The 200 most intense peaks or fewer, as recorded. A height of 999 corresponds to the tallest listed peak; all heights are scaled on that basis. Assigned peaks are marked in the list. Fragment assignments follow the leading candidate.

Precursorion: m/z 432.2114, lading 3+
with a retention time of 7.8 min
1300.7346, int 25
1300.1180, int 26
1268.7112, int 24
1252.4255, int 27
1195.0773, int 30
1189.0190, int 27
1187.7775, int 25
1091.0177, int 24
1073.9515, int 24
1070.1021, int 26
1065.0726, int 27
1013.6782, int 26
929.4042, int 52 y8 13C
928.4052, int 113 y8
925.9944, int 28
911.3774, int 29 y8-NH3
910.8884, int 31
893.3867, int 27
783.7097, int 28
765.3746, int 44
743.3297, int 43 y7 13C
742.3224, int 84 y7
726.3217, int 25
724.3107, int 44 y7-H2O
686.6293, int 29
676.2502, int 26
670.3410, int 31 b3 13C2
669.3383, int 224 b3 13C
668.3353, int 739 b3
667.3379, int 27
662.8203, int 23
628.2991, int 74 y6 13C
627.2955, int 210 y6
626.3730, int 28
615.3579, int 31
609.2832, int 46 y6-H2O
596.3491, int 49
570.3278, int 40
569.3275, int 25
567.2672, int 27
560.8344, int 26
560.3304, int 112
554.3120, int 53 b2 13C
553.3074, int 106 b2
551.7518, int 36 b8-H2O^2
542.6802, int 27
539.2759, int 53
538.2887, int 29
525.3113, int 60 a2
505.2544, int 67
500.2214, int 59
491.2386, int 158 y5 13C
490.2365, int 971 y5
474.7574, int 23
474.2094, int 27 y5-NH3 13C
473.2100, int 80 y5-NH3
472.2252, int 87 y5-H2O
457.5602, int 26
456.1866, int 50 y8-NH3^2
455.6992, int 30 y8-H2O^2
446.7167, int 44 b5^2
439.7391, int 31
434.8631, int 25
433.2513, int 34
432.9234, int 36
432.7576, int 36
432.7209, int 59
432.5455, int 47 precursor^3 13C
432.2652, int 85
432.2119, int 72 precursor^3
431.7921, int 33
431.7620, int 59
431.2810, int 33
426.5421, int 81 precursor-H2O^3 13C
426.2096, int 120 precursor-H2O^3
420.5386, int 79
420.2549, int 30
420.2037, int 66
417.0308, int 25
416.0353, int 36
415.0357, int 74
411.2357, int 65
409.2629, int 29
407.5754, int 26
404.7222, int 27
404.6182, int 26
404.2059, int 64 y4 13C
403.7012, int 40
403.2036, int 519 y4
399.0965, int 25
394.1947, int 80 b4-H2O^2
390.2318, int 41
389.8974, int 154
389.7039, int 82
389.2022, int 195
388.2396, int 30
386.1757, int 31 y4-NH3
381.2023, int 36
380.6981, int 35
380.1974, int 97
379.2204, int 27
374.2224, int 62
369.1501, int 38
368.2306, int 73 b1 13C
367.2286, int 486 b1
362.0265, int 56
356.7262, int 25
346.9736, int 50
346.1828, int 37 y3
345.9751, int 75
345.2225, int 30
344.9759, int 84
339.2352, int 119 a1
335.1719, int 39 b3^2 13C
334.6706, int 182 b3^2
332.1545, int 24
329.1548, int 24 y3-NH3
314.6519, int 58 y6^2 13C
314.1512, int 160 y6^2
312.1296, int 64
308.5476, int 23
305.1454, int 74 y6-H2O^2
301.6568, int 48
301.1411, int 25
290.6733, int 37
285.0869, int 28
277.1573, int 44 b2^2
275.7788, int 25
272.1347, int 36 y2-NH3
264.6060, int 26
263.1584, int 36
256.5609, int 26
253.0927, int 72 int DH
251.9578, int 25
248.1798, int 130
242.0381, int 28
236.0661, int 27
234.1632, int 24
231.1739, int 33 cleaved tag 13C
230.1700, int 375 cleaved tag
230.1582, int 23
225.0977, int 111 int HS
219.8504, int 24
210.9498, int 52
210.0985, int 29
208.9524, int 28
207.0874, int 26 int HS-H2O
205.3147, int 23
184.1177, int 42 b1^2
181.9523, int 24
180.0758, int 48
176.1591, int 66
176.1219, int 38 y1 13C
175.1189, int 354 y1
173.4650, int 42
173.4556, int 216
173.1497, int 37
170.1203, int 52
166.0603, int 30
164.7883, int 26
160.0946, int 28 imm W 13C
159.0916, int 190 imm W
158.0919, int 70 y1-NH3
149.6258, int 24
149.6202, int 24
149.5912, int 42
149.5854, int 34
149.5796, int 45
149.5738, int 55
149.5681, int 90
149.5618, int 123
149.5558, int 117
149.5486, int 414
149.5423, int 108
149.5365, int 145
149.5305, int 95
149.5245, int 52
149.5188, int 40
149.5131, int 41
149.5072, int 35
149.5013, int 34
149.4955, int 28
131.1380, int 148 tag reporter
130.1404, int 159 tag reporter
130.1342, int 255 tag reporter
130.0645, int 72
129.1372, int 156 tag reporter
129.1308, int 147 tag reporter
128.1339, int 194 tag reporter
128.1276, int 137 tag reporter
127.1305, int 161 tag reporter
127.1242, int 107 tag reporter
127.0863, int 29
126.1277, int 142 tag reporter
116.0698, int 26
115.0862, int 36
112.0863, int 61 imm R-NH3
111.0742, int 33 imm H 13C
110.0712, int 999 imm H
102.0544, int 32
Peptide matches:
  (+229.16)-HWDHSGGNR | 0.90
Explained intensity: 61% | Bond coverage: 7 of 8 | From protein: Probable thioesterase PNKD (PNKD, Q8N490) | Protein's organism: Homo sapiens | Neutral mass: 1293.612 Da | Order not fixed by the main ion series: G7-N8

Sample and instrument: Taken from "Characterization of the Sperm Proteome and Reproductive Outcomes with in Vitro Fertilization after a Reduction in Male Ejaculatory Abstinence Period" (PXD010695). The sample originates from Homo sapiens. Experimental condition: material: sperm from semen; clinical group: normal. Digested with trypsin. Fragment spectra were generated by HCD and measured on Orbitrap Fusion.